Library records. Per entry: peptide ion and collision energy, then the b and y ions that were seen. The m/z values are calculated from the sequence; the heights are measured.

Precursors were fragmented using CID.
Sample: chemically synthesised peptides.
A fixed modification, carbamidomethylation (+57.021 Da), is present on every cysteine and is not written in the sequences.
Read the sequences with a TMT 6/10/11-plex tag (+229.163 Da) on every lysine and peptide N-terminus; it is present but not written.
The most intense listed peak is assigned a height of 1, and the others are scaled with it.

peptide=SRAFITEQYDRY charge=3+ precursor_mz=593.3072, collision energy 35
237.155[0.06] = b2^2+
338.182[0.39] = y2
346.208[0.06] = b4^2+
402.750[0.03] = b5^2+
453.209[0.12] = y3
517.795[0.24] = b7^2+
581.825[0.15] = b8^2+
616.273[0.12] = y4
617.791[0.03] = y9^2+
663.356[0.18] = b9^2+
691.409[0.03] = b4
720.870[1.00] = b10^2+
744.331[0.21] = y5
804.493[0.03] = b5
873.374[0.09] = y6
974.421[0.12] = y7

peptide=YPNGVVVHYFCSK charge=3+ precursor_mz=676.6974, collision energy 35
312.173[0.01] = y3^2+
376.276[0.14] = y1
393.234[0.09] = b1
463.308[0.21] = y2
467.239[0.02] = y5^2+
490.286[0.01] = b2
535.768[0.30] = y6^2+
548.311[0.58] = b8^2+
585.302[0.11] = y7^2+
604.329[0.02] = b3
623.338[0.48] = y3
629.843[0.65] = b9^2+
634.837[0.05] = y8^2+
661.351[0.16] = b4
703.377[0.21] = b10^2+
712.882[0.02] = y10^2+
760.419[0.33] = b5
769.903[0.10] = y11^2+
770.407[1.00] = y4
783.392[0.11] = b11^2+
818.429[0.22] = y12^2+
826.908[0.02] = b12^2+
859.488[0.42] = b6
933.470[0.69] = y5
958.556[0.76] = b7
1070.529[0.18] = y6
1095.615[0.04] = b8
1169.598[0.03] = y7
1268.666[0.01] = y8

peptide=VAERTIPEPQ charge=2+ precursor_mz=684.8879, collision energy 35
244.129[0.26] = y2
329.239[0.06] = b1
393.737[0.03] = b5^2+
400.276[0.04] = b2
450.279[0.07] = b6^2+
470.225[0.09] = y4
498.806[0.07] = b7^2+
529.318[0.08] = b3
563.327[1.00] = b8^2+
583.309[0.08] = y5
611.853[0.16] = b9^2+
786.467[0.05] = b5
840.457[0.06] = y7
899.551[0.26] = b6
969.500[0.03] = y8
996.604[0.01] = b7
1040.537[0.13] = y9
1125.646[0.23] = b8

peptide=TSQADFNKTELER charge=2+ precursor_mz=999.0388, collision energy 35
331.218[0.05] = b1
417.246[0.09] = y3
418.250[0.05] = b2
546.308[0.14] = b3
617.346[0.08] = b4
633.356[0.30] = y8^2+
647.336[0.06] = y5
675.875[0.04] = b8^2+
690.870[0.03] = y9^2+
726.388[0.05] = y10^2+
732.373[1.00] = b5
790.920[0.12] = b10^2+
833.934[0.09] = y12^2+
847.462[0.10] = b11^2+
879.441[0.06] = b6
911.983[0.25] = b12^2+
1004.594[0.03] = y6
1118.637[0.08] = y7
1265.705[0.92] = y8
1350.742[0.05] = b8
1380.732[0.12] = y9
1451.769[0.10] = y10
1579.828[0.03] = y11
1580.832[0.10] = b10
1666.860[0.10] = y12
1693.916[0.03] = b11
1822.959[0.18] = b12

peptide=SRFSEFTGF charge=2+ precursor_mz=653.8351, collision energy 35
223.108[0.05] = y2
317.202[0.02] = b1
324.155[0.05] = y3
354.206[0.04] = b4^2+
418.727[0.34] = b5^2+
471.224[0.02] = y4
473.303[0.06] = b2
492.261[0.18] = b6^2+
495.738[0.01] = y8^2+
542.785[0.37] = b7^2+
571.296[1.00] = b8^2+
600.266[0.01] = y5
620.372[0.04] = b3
707.404[0.03] = b4
834.367[0.01] = y7
836.446[0.14] = b5
983.515[0.14] = b6
990.468[0.02] = y8
1084.562[0.05] = b7
1141.584[0.05] = b8

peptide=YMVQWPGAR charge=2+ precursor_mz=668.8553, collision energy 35
303.178[0.01] = y3
393.234[0.41] = b1
400.230[0.34] = y4
524.274[0.46] = b2
586.310[0.32] = y5
623.342[0.45] = b3
714.368[0.29] = y6
751.401[1.00] = b4
813.437[0.47] = y7
937.480[0.79] = b5
944.477[0.66] = y8
1034.533[0.05] = b6
1091.555[0.09] = b7
1162.592[0.22] = b8

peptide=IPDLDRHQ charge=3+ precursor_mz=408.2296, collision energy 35
147.076[0.13] = y1
284.135[0.02] = y2
343.254[0.15] = b1
440.236[0.08] = y3
470.277[0.23] = b6^2+
538.806[1.00] = b7^2+
555.263[0.97] = y4
668.347[0.04] = y5
783.374[0.07] = y6

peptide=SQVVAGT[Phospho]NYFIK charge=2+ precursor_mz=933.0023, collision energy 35
317.202[0.11] = b1
376.276[0.83] = y1
445.261[0.33] = b2
489.360[0.37] = y2
544.329[0.58] = b3
547.778[0.06] = y6^2+
576.289[0.15] = y7^2+
611.807[0.10] = y8^2+
636.428[0.32] = y3
643.398[0.78] = b4
661.341[0.09] = y9^2+
714.435[0.51] = b5
771.456[0.26] = b6
774.905[0.16] = y11^2+
799.492[0.28] = y4
913.534[1.00] = y5
952.470[0.04] = b7
1066.513[0.07] = b8
1094.548[0.08] = y6
1151.570[0.17] = y7
1222.607[0.33] = y8
1229.577[0.16] = b9
1321.675[0.23] = y9
1376.645[0.15] = b10
1420.744[0.03] = y10
1489.729[0.32] = b11
1548.802[0.01] = y11

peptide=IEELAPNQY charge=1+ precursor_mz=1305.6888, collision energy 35
472.297[0.10] = b2
521.235[0.03] = y4
592.273[0.01] = y5
601.339[0.33] = b3
714.424[0.47] = b4
785.461[1.00] = b5
882.513[0.02] = b6
996.556[0.06] = b7
1124.615[0.20] = b8

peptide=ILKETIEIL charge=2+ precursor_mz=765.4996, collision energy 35
343.254[0.02] = b1
456.338[0.01] = b2
471.823[0.05] = b4^2+
522.347[0.12] = b5^2+
578.889[0.12] = b6^2+
643.410[1.00] = b7^2+
699.952[0.55] = b8^2+
1074.661[0.02] = y7
1156.771[0.01] = b6
1187.745[0.03] = y8
1285.813[0.01] = b7

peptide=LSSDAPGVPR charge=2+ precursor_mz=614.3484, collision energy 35
272.172[0.03] = y2
343.254[0.06] = b1
428.262[0.03] = y4
430.286[0.03] = b2
517.318[0.02] = b3
525.314[0.07] = y5
596.352[1.00] = y6
632.345[0.88] = b4
703.382[0.08] = b5
711.378[0.01] = y7
798.410[0.02] = y8
857.457[0.04] = b7
885.442[0.13] = y9
956.525[0.11] = b8
1053.578[0.01] = b9